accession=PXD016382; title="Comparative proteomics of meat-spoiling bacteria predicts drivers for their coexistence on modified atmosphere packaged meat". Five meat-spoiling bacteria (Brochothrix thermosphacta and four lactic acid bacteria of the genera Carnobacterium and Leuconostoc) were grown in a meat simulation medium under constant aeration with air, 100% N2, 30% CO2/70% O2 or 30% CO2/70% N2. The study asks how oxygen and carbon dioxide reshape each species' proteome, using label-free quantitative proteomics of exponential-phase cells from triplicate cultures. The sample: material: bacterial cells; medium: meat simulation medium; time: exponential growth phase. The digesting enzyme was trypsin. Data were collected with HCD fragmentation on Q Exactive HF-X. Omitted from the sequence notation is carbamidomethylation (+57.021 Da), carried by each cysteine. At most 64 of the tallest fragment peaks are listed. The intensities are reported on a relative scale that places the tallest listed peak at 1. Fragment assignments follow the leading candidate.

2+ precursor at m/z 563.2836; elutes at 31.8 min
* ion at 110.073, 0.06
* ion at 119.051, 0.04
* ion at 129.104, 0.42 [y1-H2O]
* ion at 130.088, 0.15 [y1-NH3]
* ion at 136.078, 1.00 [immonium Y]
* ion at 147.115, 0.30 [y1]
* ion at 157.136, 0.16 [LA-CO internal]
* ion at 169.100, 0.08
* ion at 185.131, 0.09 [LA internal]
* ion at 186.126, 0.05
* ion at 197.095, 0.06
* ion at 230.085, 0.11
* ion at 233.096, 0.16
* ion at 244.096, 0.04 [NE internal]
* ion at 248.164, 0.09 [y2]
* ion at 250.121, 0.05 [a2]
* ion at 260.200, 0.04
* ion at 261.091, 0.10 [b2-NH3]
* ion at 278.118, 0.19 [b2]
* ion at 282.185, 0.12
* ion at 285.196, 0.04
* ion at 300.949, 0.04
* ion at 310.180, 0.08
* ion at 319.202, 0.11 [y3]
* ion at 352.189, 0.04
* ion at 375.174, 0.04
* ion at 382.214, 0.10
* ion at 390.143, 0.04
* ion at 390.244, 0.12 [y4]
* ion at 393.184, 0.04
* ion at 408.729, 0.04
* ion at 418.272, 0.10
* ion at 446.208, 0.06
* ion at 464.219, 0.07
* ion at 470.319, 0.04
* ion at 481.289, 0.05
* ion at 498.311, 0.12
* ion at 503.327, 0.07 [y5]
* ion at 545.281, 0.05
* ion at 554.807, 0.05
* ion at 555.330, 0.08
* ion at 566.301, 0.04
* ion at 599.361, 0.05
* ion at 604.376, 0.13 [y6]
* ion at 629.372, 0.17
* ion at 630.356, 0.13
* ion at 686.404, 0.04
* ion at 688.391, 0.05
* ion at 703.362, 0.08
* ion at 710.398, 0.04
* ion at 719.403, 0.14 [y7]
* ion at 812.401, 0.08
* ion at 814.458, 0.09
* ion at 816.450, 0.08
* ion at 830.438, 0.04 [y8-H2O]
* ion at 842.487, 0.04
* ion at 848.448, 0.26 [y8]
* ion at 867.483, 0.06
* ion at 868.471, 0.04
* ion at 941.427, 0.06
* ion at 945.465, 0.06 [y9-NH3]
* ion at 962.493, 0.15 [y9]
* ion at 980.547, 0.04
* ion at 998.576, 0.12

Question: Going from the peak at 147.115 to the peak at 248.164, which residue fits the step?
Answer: A difference of 101.049 is observed; it matches threonine (T), residue mass 101.048.

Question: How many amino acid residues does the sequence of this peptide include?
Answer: 10 residues in total.

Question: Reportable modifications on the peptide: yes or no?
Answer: Negative.

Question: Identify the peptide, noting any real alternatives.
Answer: YNEDTLAATK
How sure: 0.99
Apparently also in the isolation window: KGVNVPNASIK/2 at m/z 563.84, with 186.13 b2; 260.20 y2; 285.20 b3; 418.27 y4; 498.31 b5; 629.37 y6; 842.49 y8; 867.48 b9; 998.58 y10